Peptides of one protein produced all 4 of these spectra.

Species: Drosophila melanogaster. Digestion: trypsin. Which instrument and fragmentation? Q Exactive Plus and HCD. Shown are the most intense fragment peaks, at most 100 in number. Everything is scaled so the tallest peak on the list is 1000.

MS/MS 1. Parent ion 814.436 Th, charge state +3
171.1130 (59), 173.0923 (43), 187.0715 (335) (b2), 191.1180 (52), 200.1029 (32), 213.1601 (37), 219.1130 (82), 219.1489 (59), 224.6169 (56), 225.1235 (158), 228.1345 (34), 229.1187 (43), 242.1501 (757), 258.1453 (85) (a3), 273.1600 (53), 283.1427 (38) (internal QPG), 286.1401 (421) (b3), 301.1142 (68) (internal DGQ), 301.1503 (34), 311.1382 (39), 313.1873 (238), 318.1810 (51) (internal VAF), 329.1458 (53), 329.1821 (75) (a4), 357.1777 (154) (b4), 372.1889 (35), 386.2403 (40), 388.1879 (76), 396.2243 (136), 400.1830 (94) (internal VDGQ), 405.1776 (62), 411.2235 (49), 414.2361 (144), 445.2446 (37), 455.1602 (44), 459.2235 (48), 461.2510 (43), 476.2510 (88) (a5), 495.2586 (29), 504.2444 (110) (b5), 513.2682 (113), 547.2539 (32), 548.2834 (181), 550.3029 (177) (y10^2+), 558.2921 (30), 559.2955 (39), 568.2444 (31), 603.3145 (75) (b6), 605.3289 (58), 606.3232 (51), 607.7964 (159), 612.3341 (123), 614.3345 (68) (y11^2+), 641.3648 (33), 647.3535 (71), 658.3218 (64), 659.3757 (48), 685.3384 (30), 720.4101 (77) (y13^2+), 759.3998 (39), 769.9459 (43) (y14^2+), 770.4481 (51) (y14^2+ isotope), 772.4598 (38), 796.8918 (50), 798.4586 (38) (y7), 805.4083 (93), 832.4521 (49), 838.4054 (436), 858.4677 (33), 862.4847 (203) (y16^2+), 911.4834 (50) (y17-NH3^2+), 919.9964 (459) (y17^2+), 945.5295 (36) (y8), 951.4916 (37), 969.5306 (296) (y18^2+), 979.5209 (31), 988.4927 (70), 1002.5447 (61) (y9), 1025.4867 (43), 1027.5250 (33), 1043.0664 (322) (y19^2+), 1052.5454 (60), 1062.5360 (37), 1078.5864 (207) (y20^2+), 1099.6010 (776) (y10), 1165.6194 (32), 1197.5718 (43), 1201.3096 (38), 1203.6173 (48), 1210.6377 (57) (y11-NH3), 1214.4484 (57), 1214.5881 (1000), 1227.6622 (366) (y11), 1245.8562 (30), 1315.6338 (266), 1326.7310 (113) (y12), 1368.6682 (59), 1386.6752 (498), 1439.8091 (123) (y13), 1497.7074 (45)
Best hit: GEVAFVDGQVLVQPGFGQNVRPK (secure, 99%)

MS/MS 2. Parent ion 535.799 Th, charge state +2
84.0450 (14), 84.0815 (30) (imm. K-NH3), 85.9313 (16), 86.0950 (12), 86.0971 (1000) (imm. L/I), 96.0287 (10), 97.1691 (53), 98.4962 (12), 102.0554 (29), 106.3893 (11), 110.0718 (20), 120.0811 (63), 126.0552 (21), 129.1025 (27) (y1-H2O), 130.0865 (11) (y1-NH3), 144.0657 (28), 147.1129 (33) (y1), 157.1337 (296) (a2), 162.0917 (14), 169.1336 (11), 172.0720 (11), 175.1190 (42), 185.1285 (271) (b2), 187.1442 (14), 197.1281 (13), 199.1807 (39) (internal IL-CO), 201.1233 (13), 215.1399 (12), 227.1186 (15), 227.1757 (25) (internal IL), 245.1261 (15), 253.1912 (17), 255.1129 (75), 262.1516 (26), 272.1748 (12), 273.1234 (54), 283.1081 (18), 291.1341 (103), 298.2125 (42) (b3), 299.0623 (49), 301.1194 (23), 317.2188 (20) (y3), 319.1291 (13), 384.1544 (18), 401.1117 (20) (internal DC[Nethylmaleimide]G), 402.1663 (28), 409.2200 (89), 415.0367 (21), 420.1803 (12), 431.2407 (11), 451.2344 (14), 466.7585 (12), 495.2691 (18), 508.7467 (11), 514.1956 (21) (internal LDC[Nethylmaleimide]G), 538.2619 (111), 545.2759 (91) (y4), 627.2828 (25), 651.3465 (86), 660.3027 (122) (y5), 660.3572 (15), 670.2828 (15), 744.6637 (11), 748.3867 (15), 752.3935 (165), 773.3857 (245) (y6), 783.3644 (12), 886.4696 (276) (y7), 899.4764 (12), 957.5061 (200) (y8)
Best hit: IAILDC[Nethylmaleimide]GLK (secure, 99%)

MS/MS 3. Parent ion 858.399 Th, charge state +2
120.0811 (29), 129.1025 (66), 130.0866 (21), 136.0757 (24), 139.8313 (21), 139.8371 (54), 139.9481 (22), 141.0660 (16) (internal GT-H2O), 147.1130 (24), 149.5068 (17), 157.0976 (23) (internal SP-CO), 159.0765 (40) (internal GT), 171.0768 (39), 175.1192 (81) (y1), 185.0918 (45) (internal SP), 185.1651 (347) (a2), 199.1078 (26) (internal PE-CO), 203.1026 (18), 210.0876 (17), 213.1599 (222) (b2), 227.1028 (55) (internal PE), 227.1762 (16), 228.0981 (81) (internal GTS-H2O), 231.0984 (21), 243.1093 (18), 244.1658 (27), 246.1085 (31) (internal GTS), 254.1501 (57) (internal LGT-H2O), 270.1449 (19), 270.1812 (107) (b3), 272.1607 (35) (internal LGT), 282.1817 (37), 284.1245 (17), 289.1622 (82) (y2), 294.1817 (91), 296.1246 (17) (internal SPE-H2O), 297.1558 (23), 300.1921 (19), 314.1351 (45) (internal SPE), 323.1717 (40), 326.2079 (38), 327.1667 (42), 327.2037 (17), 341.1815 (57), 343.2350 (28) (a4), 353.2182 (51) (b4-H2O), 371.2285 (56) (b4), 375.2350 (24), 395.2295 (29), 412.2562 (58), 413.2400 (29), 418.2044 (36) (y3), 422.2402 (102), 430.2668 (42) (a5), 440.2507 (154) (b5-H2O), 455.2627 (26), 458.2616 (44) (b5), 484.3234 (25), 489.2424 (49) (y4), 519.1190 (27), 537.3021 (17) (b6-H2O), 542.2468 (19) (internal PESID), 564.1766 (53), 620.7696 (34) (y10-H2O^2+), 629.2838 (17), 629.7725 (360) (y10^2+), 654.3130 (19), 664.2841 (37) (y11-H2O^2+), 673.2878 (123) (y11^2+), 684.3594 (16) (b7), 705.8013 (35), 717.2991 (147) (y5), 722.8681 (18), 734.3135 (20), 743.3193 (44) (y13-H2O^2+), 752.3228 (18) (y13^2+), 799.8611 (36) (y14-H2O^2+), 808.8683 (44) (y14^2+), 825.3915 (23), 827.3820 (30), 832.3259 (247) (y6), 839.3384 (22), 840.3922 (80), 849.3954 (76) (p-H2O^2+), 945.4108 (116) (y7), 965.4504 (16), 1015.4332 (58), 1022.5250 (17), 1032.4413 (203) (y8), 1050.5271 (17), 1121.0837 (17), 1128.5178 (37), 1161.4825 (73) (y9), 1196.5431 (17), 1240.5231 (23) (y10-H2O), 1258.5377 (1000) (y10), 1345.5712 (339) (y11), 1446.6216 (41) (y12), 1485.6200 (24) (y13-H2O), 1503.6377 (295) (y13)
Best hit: VLGTSPESIDC[Nethylmaleimide]AENR (secure, 99%)

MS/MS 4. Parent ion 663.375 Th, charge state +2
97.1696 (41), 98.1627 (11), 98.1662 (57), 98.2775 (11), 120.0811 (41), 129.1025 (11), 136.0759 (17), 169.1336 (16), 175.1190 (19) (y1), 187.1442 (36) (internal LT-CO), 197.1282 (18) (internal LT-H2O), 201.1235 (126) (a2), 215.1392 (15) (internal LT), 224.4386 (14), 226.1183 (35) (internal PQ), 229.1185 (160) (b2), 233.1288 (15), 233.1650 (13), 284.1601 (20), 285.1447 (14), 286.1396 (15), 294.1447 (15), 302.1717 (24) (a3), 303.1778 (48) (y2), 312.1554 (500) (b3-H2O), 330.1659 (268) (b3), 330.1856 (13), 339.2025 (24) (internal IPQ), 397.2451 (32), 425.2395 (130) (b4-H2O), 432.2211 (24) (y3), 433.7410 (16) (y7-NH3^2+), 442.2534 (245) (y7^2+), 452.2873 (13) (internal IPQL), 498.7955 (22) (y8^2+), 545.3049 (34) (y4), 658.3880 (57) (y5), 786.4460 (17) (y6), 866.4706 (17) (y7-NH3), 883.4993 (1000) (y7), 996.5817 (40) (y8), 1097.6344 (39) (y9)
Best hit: DLTIPQLIEQR (secure, 99%)

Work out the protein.
Multifunctional protein r (r, P05990).